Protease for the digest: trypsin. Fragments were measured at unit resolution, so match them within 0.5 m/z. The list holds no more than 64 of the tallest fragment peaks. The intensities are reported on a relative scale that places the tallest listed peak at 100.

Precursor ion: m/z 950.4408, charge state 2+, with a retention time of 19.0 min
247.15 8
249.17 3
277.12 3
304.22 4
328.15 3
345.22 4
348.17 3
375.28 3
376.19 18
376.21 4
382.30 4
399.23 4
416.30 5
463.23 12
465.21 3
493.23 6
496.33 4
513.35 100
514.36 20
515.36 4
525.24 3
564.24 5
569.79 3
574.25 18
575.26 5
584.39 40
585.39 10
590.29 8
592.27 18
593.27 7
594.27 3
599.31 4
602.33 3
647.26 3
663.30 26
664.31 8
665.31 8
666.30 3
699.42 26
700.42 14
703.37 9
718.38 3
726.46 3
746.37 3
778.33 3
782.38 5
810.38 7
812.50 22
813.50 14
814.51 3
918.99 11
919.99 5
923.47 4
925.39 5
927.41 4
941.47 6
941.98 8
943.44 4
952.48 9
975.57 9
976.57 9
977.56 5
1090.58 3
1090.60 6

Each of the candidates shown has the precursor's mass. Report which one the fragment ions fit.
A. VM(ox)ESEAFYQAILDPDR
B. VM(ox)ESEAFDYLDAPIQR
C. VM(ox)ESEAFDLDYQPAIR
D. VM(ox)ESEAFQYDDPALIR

Candidate B: VM(ox)ESEAFDYLDAPIQR.

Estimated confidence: very high
Interpreted peaks: 247.15 (b2) | 348.17 (a3) | 376.19 (b3) | 399.23 (y3-17) | 416.30 (y3) | 463.23 (b4) | 496.33 (y4-17) | 513.35 (y4) | 514.36 (y4 M+1) | 564.24 (a5) | 574.25 (b5-18) | 584.39 (y5) | 585.39 (y5 M+1) | 592.27 (b5) | 593.27 (b5 M+1) | 663.30 (b6) | 664.31 (b6 M+1) | 699.42 (y6) | 700.42 (y6 M+1) | 782.38 (a7) | 810.38 (b7) | 812.50 (y7) | 813.50 (y7 M+1) | 925.39 (b8) | 941.47 (prec-18^2) | 975.57 (y8) | 1090.60 (y9)